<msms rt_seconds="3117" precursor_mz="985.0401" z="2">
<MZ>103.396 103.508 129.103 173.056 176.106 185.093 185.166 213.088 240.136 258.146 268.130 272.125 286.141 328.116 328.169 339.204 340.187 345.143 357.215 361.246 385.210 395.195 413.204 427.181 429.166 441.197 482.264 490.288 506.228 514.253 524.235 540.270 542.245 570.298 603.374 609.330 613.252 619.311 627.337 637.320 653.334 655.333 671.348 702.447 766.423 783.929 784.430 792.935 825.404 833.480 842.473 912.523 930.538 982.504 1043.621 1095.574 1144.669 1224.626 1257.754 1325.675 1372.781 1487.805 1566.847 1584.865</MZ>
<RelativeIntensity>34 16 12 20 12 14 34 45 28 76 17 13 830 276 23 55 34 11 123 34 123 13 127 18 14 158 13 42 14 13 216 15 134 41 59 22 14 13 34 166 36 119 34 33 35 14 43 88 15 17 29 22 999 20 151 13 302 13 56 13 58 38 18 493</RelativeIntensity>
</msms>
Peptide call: GDLVPDDITIPMVLETLK
Certainty: 0.99
Other contenders: n/a
Mods: none; Formula: C88H149N19O29S; Monoisotopic mass: 1968.0489 Da; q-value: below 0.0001; Source protein: Adenylate kinase (adk, Q72AR0); Protein's organism: Nitratidesulfovibrio vulgaris
Peak annotations: 361.246 = y3, 490.288 = y4, 603.374 = y5, 702.447 = y6, 833.480 = y7, 930.538 = y8, 1043.621 = y9, 1144.669 = y10, 1257.754 = y11, 1372.781 = y12, 1487.805 = y13, 1584.865 = y14, 792.935 = y14²⁺, 842.473 = y15²⁺, 173.056 = b2, 286.141 = b3, 385.210 = b4, 482.264 = b5, 825.404 = b8, 129.103 = y1-H2O, 912.523 = y8-H2O, 1566.847 = y14-H2O, 783.929 = y14-H2O²⁺, 268.130 = b3-H2O, 258.146 = a3, 357.215 = a4, 185.093 = internal-PD-CO, 213.088 = internal-PD, 328.116 = internal-PDD, 328.169 = internal-PMV, 427.181 = internal-VPDD, 441.197 = internal-PDDI, 542.245 = internal-PDDIT, 570.298 = internal-PMVLE, 655.333 = internal-PDDITI, 671.348 = internal-PMVLET

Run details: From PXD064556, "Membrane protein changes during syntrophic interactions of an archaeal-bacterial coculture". The study's record names Nitratidesulfovibrio vulgaris str. Hildenborough and Methanococcus maripaludis S2. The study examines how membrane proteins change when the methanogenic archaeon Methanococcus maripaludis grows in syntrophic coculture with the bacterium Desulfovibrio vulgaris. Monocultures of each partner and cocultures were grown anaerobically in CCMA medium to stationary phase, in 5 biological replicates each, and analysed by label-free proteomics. Sample conditions: material: whole cells; medium: CCMA medium, anaerobic, 37 °C; time: stationary phase. Digestion was done with trypsin. The instrument in this experiment was Orbitrap Exploris 480; ions were fragmented by HCD.